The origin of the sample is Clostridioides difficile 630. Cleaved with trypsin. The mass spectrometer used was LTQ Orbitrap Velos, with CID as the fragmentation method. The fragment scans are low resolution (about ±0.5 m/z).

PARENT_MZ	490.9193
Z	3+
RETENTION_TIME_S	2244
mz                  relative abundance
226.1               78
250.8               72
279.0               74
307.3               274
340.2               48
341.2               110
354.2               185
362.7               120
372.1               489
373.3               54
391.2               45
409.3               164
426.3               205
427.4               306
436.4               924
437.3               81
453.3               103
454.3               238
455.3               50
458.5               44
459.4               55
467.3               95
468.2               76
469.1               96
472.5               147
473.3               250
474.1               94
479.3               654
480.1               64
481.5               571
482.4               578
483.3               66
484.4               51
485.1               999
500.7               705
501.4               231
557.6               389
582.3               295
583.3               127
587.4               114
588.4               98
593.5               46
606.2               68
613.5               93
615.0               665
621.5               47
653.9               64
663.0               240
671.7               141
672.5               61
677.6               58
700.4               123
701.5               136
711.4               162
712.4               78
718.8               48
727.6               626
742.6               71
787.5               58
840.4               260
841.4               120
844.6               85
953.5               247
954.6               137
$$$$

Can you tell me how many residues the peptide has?
It contains 13 residues.

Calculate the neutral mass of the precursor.
The expression (m/z − 1.00728) × 3 evaluates to 1469.736 Da.

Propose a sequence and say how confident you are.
{"QNDLEEEIKGPAK": "very high"}

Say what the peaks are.
mz,ion
226.1,b2-NH3
250.8,y5²⁺
307.3,y6²⁺
340.2,b3-H2O
341.2,b3-NH3
354.2,y4-H2O
372.1,y4
373.3,y4 isotope
436.4,y8²⁺
454.3,b4-NH3
455.3,b4-NH3 isotope
482.4,y5-H2O
485.1,precursor-H2O³⁺
500.7,y9²⁺
557.6,y10²⁺
582.3,b5-H2O
583.3,b5-H2O isotope
613.5,y6
615.0,y11²⁺
653.9,b12-H2O²⁺
663.0,b12²⁺ or y12-H2O²⁺
671.7,y12²⁺
742.6,y7
953.5,b8-H2O
954.6,b8-H2O isotope

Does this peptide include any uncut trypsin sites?
Missed cleavages: 1; C-terminal to K9.